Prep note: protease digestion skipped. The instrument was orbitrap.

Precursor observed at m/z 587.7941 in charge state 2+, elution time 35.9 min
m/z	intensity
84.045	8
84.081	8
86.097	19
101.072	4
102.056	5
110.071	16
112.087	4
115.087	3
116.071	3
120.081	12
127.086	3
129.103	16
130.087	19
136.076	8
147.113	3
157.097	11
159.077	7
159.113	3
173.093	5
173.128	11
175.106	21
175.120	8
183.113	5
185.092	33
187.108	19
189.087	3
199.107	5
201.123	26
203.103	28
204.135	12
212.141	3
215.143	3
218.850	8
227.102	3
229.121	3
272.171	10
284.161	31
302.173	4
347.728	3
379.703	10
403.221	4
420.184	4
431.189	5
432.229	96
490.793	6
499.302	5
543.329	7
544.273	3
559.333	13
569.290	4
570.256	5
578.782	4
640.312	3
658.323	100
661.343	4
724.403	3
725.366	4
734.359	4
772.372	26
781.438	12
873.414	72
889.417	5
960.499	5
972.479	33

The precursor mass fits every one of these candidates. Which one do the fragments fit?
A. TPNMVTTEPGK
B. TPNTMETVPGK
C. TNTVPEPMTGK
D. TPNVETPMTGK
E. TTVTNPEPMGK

Candidate E, TTVTNPEPMGK. The matched b and y ions number 3 for A, 3 for B, 2 for C, 3 for D and 10 for E.

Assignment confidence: 0.99
Peak identities: 147.113 (y1), 204.135 (y2), 432.229 (y4), 658.323 (y6), 772.372 (y7), 873.414 (y8), 972.479 (y9), 203.103 (b2), 302.173 (b3), 403.221 (b4), 129.103 (y1-H2O), 130.087 (y1-NH3), 187.108 (y2-NH3), 640.312 (y6-H2O), 185.092 (b2-H2O), 284.161 (b3-H2O), 175.106 (a2), 578.782 (precursor-H2O++), 173.128 (internal TV-CO), 183.113 (internal TV-H2O), 199.107 (internal PE-CO), 201.123 (internal TV), 227.102 (internal PE), 84.045 (Imm-E-H2O), 84.081 (Imm-K-NH3), 102.056 (Imm-E)